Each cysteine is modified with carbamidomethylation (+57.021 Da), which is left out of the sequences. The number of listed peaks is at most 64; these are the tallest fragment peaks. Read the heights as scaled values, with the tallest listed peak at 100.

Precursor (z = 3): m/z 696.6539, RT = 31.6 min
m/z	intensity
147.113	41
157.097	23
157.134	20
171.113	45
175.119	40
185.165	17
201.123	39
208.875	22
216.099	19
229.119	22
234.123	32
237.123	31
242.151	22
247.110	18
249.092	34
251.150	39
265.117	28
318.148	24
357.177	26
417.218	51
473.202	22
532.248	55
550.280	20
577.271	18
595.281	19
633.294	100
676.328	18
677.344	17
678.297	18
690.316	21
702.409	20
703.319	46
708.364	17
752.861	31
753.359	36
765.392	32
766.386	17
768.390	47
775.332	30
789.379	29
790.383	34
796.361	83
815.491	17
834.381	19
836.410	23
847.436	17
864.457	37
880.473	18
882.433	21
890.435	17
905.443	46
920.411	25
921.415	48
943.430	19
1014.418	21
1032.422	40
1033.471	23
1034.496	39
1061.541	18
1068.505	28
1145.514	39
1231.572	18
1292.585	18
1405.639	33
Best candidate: FDTDIHSSELFYTDANGR, 90%
Mods: none
Molecular formula: C91H130N24O33
Calculated monoisotopic mass: 2086.9232 Da
Error: +8.0 ppm
Explained intensity: 24%
Cleavages seen: 7 of 17
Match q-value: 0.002
Precursor neutral mass: 2086.940 Da
Annotation:
175.119 → y1
417.218 → y4
532.248 → y5
633.294 → y6
796.361 → y7
943.430 → y8
1032.422 → b9
1145.514 → b10
1292.585 → b11
1014.418 → b9-18

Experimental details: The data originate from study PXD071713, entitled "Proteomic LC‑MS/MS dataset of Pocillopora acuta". This sample is of Pocillopora acuta origin. Sample conditions: material: whole larvae (pool of 10); time: stage 4 settler. Proteins were cut into peptides with trypsin. Instrument: Q Exactive HF (fragmentation by HCD).